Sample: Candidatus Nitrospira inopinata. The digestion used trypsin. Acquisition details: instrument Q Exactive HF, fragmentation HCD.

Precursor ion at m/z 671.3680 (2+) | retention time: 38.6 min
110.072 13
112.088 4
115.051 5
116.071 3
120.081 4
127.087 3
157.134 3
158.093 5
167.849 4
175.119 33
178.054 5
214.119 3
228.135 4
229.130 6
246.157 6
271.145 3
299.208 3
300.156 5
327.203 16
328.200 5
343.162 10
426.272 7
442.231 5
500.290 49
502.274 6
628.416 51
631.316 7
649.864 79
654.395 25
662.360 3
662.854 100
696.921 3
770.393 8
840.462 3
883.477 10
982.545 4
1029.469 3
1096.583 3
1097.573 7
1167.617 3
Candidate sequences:
* [Carbamyl]-ALDVLREQQAR (probable)
Mods: carbamylation on the N-terminus
Calculated monoisotopic mass: 1340.7161 Da
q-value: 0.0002
Protein match: Trigger factor (tig, A0A0S4KS71)
Protein positions: 145-155
Neutral mass: 1340.721 Da
Order not shown by the fragments: L5-R6
Peak labels:
- 662.854: precursor-NH3^2
- 500.290: y8^2
- 175.119: y1
- 883.477: y7-NH3
- 343.162: b3
- 770.393: y6-NH3
- 631.316: y5
- 1097.573: y9-NH3
- 502.274: y4
- 246.157: y2
- 229.130: y2-NH3
- 115.051: b1
- 158.093: y1-NH3
- 442.231: b4
- 228.135: b2
- 982.545: y8-NH3
- 112.088: imm R-NH3
- 840.462: b7
- 662.360: precursor-H2O^2
- 1167.617: b10
- 1096.583: b9